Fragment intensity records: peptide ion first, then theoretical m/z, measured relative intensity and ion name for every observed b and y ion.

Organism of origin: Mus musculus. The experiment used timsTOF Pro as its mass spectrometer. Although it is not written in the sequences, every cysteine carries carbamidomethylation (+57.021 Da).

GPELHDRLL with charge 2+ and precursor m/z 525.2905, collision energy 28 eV
397.208 [115](b4) 401.287 [256](y3) 516.314 [382](y4) 534.267 [172](b5) 649.294 [54](b6)
653.373 [999](y5) 766.457 [470](y6) 805.395 [90](b7) 895.500 [181](y7)

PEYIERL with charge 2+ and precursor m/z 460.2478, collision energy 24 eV
390.166 [58](b3) 417.246 [128](y3) 503.250 [50](b4) 530.330 [263](y4) 632.293 [16](b5)
693.393 [999](y5) 788.394 [39](b6) 822.436 [351](y6)

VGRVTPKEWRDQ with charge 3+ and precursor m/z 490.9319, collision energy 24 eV
313.198 [431](b3) 369.735 [379](b7^2) 412.267 [672](b4) 418.204 [482](y3) 479.741 [870](y7^2)
513.314 [655](b5) 530.265 [999](y8^2) 604.284 [603](y4) 662.860 [723](b11^2) 686.360 [620](y11^2)
733.326 [456](y5) 738.462 [594](b7) 861.421 [77](y6) 867.505 [310](b8) 958.474 [379](y7)

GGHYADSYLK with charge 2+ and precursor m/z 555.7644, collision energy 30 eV
415.172 [317](b4) 423.260 [329](y3) 486.210 [349](b5) 510.292 [666](y4) 601.237 [297](b6)
625.319 [429](y5) 688.269 [999](b7) 696.356 [991](y6) 851.332 [646](b8) 859.420 [730](y7)
964.416 [221](b9) 996.479 [217](y8)

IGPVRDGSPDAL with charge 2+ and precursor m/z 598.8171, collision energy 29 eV
367.234 [289](b4) 415.219 [641](y4) 502.251 [999](y5) 523.335 [283](b5) 559.272 [358](y6)
638.362 [283](b6) 695.383 [132](b7) 782.416 [478](b8) 830.400 [364](y8) 929.469 [63](y9)
994.495 [559](b10) 1026.521 [754](y10) 1065.532 [635](b11) 1083.543 [591](y11)

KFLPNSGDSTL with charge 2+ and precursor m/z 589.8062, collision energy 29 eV
320.182 [566](y3) 389.255 [700](b3) 486.307 [93](b4) 600.350 [288](b5) 687.382 [494](b6)
693.305 [103](y7) 790.358 [999](y8) 859.431 [700](b8) 946.463 [577](b9) 1047.510 [577](b10)

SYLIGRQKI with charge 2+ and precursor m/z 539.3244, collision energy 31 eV
364.187 [145](b3) 477.271 [63](b4) 544.357 [114](y4) 601.378 [963](y5) 690.393 [75](b6)
714.462 [999](y6) 818.452 [132](b7) 827.546 [846](y7) 946.547 [69](b8) 990.609 [78](y8)

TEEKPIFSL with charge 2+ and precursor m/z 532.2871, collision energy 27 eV
366.202 [591](y3) 698.372 [661](b6) 704.434 [999](y6) 833.477 [689](y7) 845.440 [619](b7)
932.472 [746](b8) 962.519 [492](y8)